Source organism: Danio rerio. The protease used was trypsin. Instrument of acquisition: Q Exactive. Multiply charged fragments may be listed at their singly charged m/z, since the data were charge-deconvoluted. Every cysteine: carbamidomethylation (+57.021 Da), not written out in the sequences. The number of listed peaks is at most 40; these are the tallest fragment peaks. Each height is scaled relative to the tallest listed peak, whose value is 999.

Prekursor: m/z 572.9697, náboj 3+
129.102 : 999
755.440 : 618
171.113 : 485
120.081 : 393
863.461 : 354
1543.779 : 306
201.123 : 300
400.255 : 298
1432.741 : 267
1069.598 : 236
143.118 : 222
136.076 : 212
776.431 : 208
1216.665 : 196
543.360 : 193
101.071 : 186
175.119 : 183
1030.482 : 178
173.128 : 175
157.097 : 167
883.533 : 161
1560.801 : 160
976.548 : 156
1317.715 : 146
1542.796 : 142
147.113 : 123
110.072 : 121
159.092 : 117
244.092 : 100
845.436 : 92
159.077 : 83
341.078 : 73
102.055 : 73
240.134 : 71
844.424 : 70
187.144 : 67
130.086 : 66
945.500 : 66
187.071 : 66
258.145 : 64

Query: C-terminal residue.
Arginine, i.e. R.

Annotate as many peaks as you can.
175.119 -> y1 | 543.360 -> y5 | 755.440 -> y7 | 883.533 -> y8 | 1069.598 -> y10 | 1216.665 -> y11 | 1317.715 -> y12 | 1432.741 -> y13 | 1560.801 -> y14 | 157.097 -> b2 | 1543.779 -> y14-NH3 | 129.102 -> a2 | 159.077 -> int(GE-CO) | 187.071 -> int(GE) | 240.134 -> int(EK-H2O) | 244.092 -> int(QD) | 258.145 -> int(EK) | 101.071 -> Q immonium | 102.055 -> E immonium | 120.081 -> F immonium

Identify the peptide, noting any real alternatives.
GVQDTFGEKPDGVLVR 0.99

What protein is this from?
Cellular retinaldehyde-binding protein b (rlbp1b, Q6P027), residues 83 to 98.

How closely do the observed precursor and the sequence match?
The theoretical m/z is 572.9687, which gives an error of +1.8 ppm.